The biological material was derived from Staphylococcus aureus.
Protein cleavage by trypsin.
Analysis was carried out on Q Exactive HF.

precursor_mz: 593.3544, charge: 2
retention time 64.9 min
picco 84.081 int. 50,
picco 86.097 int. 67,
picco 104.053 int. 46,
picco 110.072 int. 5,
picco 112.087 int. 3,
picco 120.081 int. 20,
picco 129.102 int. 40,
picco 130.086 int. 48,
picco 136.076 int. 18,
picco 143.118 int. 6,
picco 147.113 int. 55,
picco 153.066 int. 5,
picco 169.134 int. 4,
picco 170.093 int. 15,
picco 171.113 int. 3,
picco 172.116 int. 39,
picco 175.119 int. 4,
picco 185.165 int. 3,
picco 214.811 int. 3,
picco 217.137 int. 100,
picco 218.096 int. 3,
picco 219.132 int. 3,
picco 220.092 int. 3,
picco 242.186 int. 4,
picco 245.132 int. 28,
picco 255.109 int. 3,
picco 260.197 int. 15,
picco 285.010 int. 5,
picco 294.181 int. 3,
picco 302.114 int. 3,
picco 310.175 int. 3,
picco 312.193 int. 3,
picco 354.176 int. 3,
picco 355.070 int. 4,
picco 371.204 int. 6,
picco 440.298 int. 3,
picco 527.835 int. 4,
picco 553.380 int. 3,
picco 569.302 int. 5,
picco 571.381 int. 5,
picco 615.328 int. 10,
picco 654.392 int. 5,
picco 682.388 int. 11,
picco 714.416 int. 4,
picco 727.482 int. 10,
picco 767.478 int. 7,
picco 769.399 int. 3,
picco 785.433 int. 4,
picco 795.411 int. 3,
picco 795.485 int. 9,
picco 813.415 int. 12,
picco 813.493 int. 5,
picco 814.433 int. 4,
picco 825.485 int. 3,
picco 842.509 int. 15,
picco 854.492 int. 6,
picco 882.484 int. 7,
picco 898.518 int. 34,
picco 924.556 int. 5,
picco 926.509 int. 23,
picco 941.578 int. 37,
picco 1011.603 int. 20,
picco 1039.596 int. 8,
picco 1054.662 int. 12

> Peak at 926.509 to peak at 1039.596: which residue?
The step is 113.087; leucine or isoleucine (L/I) has residue mass 113.084 and matches it.

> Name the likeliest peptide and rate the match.
MLVDRPTLLK (confidence 0.99)

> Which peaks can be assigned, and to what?
ion	m/z
K-17 immonium	84.08
L/I immonium	86.10
M immonium	104.05
R-17 immonium	112.09
y1-18	129.10
y1-17	130.09
y1	147.11
a2	217.14
y2-18	242.19
b2	245.13
y2	260.20
internal PTL-18	294.18
internal PTL	312.19
internal VDR	371.20
y9(2+)	527.84
y5	571.38
b5	615.33
y6	727.48
b7-18	795.41
y7-17	825.49
y7	842.51
a8	898.52
y8-17	924.56
b8	926.51
y8	941.58
a9	1011.60
b9	1039.60
y9	1054.66